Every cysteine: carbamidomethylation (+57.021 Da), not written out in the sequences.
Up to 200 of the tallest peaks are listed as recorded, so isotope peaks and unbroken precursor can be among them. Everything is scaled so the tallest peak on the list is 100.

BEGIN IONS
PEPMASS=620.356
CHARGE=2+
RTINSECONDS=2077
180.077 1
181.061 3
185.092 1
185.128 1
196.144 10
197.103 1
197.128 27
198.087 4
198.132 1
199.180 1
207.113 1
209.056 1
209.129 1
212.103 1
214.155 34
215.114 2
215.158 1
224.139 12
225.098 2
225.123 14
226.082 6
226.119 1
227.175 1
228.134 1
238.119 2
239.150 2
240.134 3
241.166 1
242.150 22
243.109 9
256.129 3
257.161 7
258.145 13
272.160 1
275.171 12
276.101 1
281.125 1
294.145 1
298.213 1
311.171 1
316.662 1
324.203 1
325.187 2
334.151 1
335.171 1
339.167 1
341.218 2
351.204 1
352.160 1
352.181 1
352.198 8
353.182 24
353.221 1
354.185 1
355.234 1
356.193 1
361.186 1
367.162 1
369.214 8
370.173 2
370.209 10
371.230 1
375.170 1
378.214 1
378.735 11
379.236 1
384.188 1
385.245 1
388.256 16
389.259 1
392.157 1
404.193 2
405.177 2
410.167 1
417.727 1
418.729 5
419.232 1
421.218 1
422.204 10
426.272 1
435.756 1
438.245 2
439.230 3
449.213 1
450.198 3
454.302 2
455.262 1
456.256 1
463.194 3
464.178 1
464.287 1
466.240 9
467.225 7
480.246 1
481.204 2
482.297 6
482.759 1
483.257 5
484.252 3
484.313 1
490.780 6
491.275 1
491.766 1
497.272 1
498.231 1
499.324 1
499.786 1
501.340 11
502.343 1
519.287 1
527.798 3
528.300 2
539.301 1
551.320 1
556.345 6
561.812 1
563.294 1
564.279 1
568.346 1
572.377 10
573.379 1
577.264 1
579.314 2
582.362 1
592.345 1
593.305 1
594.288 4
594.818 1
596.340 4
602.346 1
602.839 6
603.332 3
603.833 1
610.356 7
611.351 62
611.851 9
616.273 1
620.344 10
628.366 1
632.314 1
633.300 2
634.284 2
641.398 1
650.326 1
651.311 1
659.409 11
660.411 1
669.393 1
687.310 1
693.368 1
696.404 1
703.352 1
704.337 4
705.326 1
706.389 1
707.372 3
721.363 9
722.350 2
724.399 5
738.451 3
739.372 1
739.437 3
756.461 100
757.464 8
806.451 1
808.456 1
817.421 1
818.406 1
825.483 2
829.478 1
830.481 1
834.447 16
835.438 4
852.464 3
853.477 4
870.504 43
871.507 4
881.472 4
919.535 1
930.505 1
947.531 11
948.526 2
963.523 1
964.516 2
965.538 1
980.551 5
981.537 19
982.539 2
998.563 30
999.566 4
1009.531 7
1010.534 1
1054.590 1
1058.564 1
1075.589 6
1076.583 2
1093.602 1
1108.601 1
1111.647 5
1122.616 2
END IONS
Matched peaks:
ion	m/z
int(PS)	185.092
int(AL)	185.128
int(LL-CO)	199.180
int(NP)	212.103
a2	214.155
int(QN-CO)	215.114
a2 isotope	215.158
b2-H2O	224.139
b2-NH3	225.123
int(LL)	227.175
int(PSA-H2O)	238.119
b2	242.150
int(QN)	243.109
int(PSA)	256.129
y2-H2O	257.161
y2-NH3	258.145
int(SAL)	272.160
y2	275.171
int(ALL)	298.213
b3-H2O	352.198
b3-NH3	353.182
b3-NH3 isotope	354.185
int(LLQ)	355.234
int(LQN)	356.193
int(PSAL)	369.214
int(NPSA)	370.173
b3	370.209
y3-NH3	371.230
y7^2+	378.735
y7^2+ isotope	379.236
int(SALL)	385.245
y3	388.256
y3 isotope	389.259
int(ALLQ)	426.272
y8^2+	435.756
a4	456.256
b4-H2O	466.240
b4-NH3	467.225
int(PSALL)	482.297
b4	484.252
y4-NH3	484.313
y9-H2O^2+	490.780
y9-NH3^2+	491.275
y9^2+	499.786
y4	501.340
y4 isotope	502.343
b5-H2O	563.294
b5-NH3	564.279
y5	572.377
y5 isotope	573.379
int(PSALLQ)	610.356
precursor-H2O^2+	611.351
precursor-H2O^2+ isotope	611.851
y6-H2O	641.398
b6-H2O	650.326
b6-NH3	651.311
y6	659.409
y6 isotope	660.411
b7-H2O	721.363
b7-NH3	722.350
y7-H2O	738.451
b7	739.372
y7-NH3	739.437
y7	756.461
y7 isotope	757.464
b8-H2O	834.447
b8-NH3	835.438
b8	852.464
y8-NH3	853.477
y8	870.504
y8 isotope	871.507
b9-H2O	947.531
b9	965.538
y9-H2O	980.551
y9-NH3	981.537
y9-NH3 isotope	982.539
y9	998.563
y9 isotope	999.566
b10-H2O	1075.589
b10-H2O isotope	1076.583
b10	1093.602
y10	1111.647
Putative peptide: QLQNPSALLQK, probability 99%
Modifications: none | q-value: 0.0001 | Protein match: ATP synthase-like protein (CTHT_0058350, G0SCT4) | Location: 140-150 | Organism: Chaetomium thermophilum | Residues the ladder does not order: none

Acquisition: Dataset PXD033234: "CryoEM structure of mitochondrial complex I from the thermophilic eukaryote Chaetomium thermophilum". organism=Thermochaetoides thermophila. Sample conditions: material: purified mitochondrial complex I. Peptides were generated by digestion with trypsin. Acquisition: HCD on Orbitrap Fusion Lumos.